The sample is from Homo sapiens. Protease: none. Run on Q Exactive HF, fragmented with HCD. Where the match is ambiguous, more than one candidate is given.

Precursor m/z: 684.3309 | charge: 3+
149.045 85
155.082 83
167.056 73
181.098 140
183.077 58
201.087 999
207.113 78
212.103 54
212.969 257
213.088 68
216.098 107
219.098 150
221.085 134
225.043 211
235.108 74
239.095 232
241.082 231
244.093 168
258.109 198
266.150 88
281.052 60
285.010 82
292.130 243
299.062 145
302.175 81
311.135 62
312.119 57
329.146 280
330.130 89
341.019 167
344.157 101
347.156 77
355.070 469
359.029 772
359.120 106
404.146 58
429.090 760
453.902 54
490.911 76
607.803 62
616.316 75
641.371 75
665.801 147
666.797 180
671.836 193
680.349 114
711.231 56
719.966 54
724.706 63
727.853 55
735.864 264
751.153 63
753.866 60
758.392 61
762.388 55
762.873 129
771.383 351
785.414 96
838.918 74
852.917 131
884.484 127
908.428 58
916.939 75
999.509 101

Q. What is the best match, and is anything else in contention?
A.
* AGDDKKGIVDQSQQAYQEA | 99%

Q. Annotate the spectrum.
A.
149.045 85 unknown
155.082 83 unknown
167.056 73 unknown
181.098 140 unknown
183.077 58 unknown
201.087 999 y_2-H2O
207.113 78 unknown
212.103 54 unknown
212.969 257 unknown
213.088 68 unknown
216.098 107 a_3
219.098 150 y_2
221.085 134 unknown
225.043 211 unknown
235.108 74 b_5-H2O(2+)
239.095 232 unknown
241.082 231 unknown
244.093 168 b_3
258.109 198 unknown
266.150 88 unknown
281.052 60 unknown
285.010 82 unknown
292.130 243 unknown
299.062 145 unknown
302.175 81 unknown
311.135 62 unknown
312.119 57 unknown
329.146 280 y_3-H2O
330.130 89 y_3-NH3
341.019 167 unknown
344.157 101 QSQ internal
347.156 77 y_3
355.070 469 unknown
359.029 772 unknown
359.120 106 b_4
404.146 58 unknown
429.090 760 unknown
453.902 54 unknown
490.911 76 unknown
607.803 62 b_12(2+)
616.316 75 unknown
641.371 75 unknown
665.801 147 unknown
666.797 180 unknown
671.836 193 b_13(2+)
680.349 114 unknown
711.231 56 unknown
719.966 54 unknown
724.706 63 unknown
727.853 55 unknown
735.864 264 b_14(2+)
751.153 63 unknown
753.866 60 unknown
758.392 61 unknown
762.388 55 unknown
762.873 129 b_15-NH3(2+)
771.383 351 b_15(2+)
785.414 96 b_8
838.918 74 unknown
852.917 131 b_16(2+)
884.484 127 b_9
908.428 58 b_17-NH3(2+)
916.939 75 b_17(2+)
999.509 101 b_10

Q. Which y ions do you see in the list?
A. y2 and y3.

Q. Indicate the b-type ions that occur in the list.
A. b3, b4, b8, b9, b10, b12, b13, b14, b15, b16 and b17.

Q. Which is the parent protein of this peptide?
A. 14-3-3 protein zeta/delta (YWHAZ, P63104), residues 134 to 152.

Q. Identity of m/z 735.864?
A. At m/z 735.864: b_14(2+), corresponding to the first 14 residues (AGDDKKGIVDQSQQ), charge 2+.